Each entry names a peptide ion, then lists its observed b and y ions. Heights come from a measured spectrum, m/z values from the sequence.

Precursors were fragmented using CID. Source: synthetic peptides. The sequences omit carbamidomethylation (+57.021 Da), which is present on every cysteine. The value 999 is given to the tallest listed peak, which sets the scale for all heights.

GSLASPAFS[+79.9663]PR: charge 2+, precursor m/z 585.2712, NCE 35
175.119 [20] <y(1)>
258.145 [50] <b(3)>
272.172 [70] <y(2)>
329.182 [110] <b(4)>
377.668 [10] <y(6)^2>
416.214 [140] <b(5)>
421.184 [30] <y(7)^2>
439.170 [100] <y(3)>
456.702 [50] <y(8)^2>
513.267 [80] <b(6)>
556.760 [999] <y(10)^2>
657.276 [20] <y(5)>
731.372 [60] <b(8)>
754.328 [390] <y(6)>
841.360 [210] <y(7)>
912.398 [50] <y(8)>

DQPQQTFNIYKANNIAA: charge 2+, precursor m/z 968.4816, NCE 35
388.219 [20] <y(4)>
469.204 [10] <b(4)>
502.262 [20] <y(5)>
546.296 [10] <y(10)^2>
573.299 [30] <y(6)>
597.263 [30] <b(5)>
670.354 [20] <y(12)^2>
682.336 [10] <b(11)^2>
698.310 [80] <b(6)>
701.394 [20] <y(7)>
717.854 [10] <b(12)^2>
734.383 [10] <y(13)^2>
774.876 [50] <b(13)^2>
798.412 [40] <y(14)^2>
831.897 [480] <b(14)^2>
845.379 [150] <b(7)>
846.939 [999] <y(15)^2>
864.457 [20] <y(8)>
888.439 [120] <b(15)^2>
910.968 [140] <y(16)^2>
923.958 [30] <b(16)^2>
959.422 [180] <b(8)>
1072.506 [30] <b(9)>
1091.584 [190] <y(10)>
1235.569 [20] <b(10)>
1238.653 [140] <y(11)>
1339.700 [100] <y(12)>
1434.701 [80] <b(12)>
1467.759 [40] <y(13)>
1548.744 [60] <b(13)>
1595.818 [20] <y(14)>
1662.787 [50] <b(14)>
1692.870 [20] <y(15)>

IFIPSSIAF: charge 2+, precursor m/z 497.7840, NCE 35
166.086 [402] <y(1)>
237.123 [216] <y(2)>
261.160 [319] <b(2)>
350.207 [82] <y(3)>
374.244 [536] <b(3)>
437.239 [41] <y(4)>
471.297 [93] <b(4)>
524.271 [31] <y(5)>
558.329 [21] <b(5)>
621.324 [999] <y(6)>
645.361 [72] <b(6)>
734.408 [21] <y(7)>
758.445 [216] <b(7)>
829.482 [546] <b(8)>
881.477 [72] <y(8)>

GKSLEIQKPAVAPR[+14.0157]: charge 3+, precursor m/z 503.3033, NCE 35
186.124 [80] <b(2)>
189.135 [40] <y(1)>
228.650 [20] <y(4)^2>
273.156 [10] <b(3)>
286.187 [40] <y(2)>
312.695 [310] <y(6)^2>
314.687 [40] <b(6)^2>
357.224 [60] <y(3)>
376.742 [50] <y(7)^2>
386.240 [30] <b(4)>
440.772 [30] <y(8)^2>
442.764 [20] <b(8)^2>
456.293 [90] <y(4)>
491.290 [190] <b(9)^2>
497.314 [519] <y(9)^2>
515.282 [40] <b(5)>
526.809 [20] <b(10)^2>
527.330 [70] <y(5)>
561.835 [140] <y(10)^2>
576.343 [20] <b(11)^2>
611.861 [10] <b(12)^2>
618.377 [140] <y(11)^2>
624.383 [380] <y(6)>
628.366 [60] <b(6)>
660.388 [20] <b(13)^2>
661.893 [999] <y(12)^2>
725.941 [20] <y(13)^2>
752.478 [10] <y(7)>
756.425 [100] <b(7)>
884.520 [80] <b(8)>

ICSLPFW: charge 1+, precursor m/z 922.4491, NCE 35
352.166 [70] <y(2)>
361.154 [20] <b(3)>
449.218 [999] <y(3)>
474.238 [30] <b(4)>
562.302 [40] <y(4)>
571.291 [30] <b(5)>
649.334 [30] <y(5)>
718.359 [100] <b(6)>

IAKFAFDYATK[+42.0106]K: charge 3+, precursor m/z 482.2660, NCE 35
147.113 [10] <y(1)>
157.115 [60] <b(3)^2>
185.128 [130] <b(2)>
245.155 [70] <y(4)^2>
313.223 [20] <b(3)>
317.218 [220] <y(2)>
326.687 [350] <y(5)^2>
339.702 [100] <b(6)^2>
384.200 [150] <y(6)^2>
397.216 [549] <b(7)^2>
418.266 [859] <y(3)>
457.735 [90] <y(7)^2>
460.292 [30] <b(4)>
489.303 [739] <y(4)>
514.266 [220] <b(9)^2>
531.329 [90] <b(5)>
564.790 [20] <b(10)^2>
566.787 [30] <y(9)^2>
630.835 [999] <y(10)^2>
649.843 [60] <b(11)^2>
652.366 [360] <y(5)>
666.353 [829] <y(11)^2>
678.397 [170] <b(6)>
767.393 [130] <y(6)>
793.424 [380] <b(7)>
914.462 [30] <y(7)>
956.488 [70] <b(8)>
1132.567 [10] <y(9)>

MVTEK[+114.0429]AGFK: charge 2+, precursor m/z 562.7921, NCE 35
231.116 [210] <b(2)>
294.181 [50] <y(2)>
332.164 [60] <b(3)>
351.203 [140] <y(3)>
352.176 [20] <b(5)^2>
416.205 [20] <b(7)^2>
422.240 [150] <y(4)>
447.738 [649] <y(7)^2>
461.206 [60] <b(4)>
489.739 [20] <b(8)^2>
497.272 [150] <y(8)^2>
664.378 [180] <y(5)>
703.344 [80] <b(5)>
774.381 [90] <b(6)>
793.420 [150] <y(6)>
831.403 [60] <b(7)>
894.468 [999] <y(7)>
978.471 [90] <b(8)>
993.536 [50] <y(8)>

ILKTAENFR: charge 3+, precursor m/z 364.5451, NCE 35
175.119 [20] <y(1)>
218.619 [20] <y(3)^2>
227.175 [190] <b(2)>
228.663 [20] <b(4)^2>
322.187 [50] <y(2)>
328.703 [60] <b(6)^2>
355.270 [60] <b(3)>
433.230 [999] <y(7)^2>
436.230 [130] <y(3)>
489.772 [869] <y(8)^2>
527.355 [10] <b(5)>
565.273 [20] <y(4)>
737.358 [60] <y(6)>

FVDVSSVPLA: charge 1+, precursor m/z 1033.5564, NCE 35
362.171 [43] <b(3)>
461.239 [43] <b(4)>
548.271 [58] <b(5)>
635.304 [188] <b(6)>
734.372 [999] <b(7)>
831.425 [29] <b(8)>
944.509 [391] <b(9)>

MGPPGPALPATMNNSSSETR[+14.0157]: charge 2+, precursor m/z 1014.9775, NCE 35
440.196 [22] <b(5)>
608.286 [44] <b(7)>
654.796 [22] <y(12)^2>
680.321 [44] <y(6)>
721.370 [488] <b(8)>
794.364 [22] <y(7)>
823.894 [22] <y(16)^2>
872.420 [44] <y(17)^2>
889.460 [44] <b(10)>
908.407 [67] <y(8)>
949.457 [111] <y(19)^2>
990.508 [44] <b(11)>
1039.447 [44] <y(9)>
1121.548 [22] <b(12)>
1140.495 [67] <y(10)>
1308.585 [999] <y(12)>
1421.669 [111] <y(13)>
1589.759 [111] <y(15)>
1646.780 [22] <y(16)>
1743.833 [67] <y(17)>

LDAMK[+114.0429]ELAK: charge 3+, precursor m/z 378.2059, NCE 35
147.113 [60] <y(1)>
166.121 [30] <y(3)^2>
218.150 [100] <y(2)>
229.118 [210] <b(2)>
300.155 [80] <b(3)>
331.234 [110] <y(3)>
337.171 [80] <b(5)^2>
351.711 [180] <y(5)^2>
401.692 [30] <b(6)^2>
417.231 [150] <y(6)^2>
431.196 [40] <b(4)>
452.750 [889] <y(7)^2>
458.234 [30] <b(7)^2>
460.277 [160] <y(4)>
493.752 [20] <b(8)^2>
510.263 [999] <y(8)^2>
702.414 [60] <y(5)>
802.376 [20] <b(6)>

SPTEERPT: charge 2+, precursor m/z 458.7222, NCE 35
185.092 [337] <b(2)>
217.118 [135] <y(2)>
286.140 [90] <b(3)>
316.156 [90] <y(5)^2>
350.667 [45] <b(6)^2>
366.680 [438] <y(6)^2>
373.219 [22] <y(3)>
399.193 [101] <b(7)^2>
415.182 [999] <b(4)>
502.262 [618] <y(4)>
631.305 [359] <y(5)>
700.326 [146] <b(6)>
732.352 [517] <y(6)>
829.405 [22] <y(7)>

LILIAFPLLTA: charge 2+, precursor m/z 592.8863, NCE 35
227.175 [384] <b(2)>
340.259 [307] <b(3)>
417.271 [77] <y(4)>
453.344 [154] <b(4)>
514.324 [692] <y(5)>
524.381 [999] <b(5)>
661.392 [538] <y(6)>
671.449 [384] <b(6)>
732.429 [384] <y(7)>
845.513 [461] <y(8)>
958.597 [615] <y(9)>
1071.681 [231] <y(10)>
1095.718 [231] <b(10)>